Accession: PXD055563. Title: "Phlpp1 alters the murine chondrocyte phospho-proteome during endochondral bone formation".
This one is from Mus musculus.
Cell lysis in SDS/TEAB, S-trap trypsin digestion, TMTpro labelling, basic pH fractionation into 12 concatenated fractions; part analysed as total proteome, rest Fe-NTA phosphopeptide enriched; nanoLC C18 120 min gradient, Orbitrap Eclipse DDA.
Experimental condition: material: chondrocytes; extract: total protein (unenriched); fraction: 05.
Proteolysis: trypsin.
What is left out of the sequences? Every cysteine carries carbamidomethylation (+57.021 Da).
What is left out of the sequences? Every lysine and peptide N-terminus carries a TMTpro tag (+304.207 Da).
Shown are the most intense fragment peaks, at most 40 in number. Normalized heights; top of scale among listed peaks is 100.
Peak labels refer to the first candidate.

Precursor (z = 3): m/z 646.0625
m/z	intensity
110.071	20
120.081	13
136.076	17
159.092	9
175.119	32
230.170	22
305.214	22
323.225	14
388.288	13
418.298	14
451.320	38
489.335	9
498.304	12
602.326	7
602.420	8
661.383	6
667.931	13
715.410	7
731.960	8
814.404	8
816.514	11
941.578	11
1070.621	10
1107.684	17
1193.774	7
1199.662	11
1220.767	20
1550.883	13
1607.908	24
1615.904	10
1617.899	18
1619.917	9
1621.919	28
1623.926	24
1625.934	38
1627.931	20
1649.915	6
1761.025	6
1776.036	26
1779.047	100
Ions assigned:
y1 +R	175.119
y5	602.326
y6 +I	715.410
y8 +LL	941.578
y9 +E	1070.621
y10 +E	1199.662
b3(2+) +KEE	498.304
b6(2+) +LLI	667.931
b7(2+) +Q	731.960
tag ion	305.214
Proposed sequence: KEELLIQAVER [near certain]
Modifications: only the fixed ones
Formula: C74[13C]14H152N18[15N]4O25
Backbone bonds with an ion: 7 of 10
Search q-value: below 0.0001
Protein's organism: Mus musculus
Residues whose order the peaks leave open: A8-E10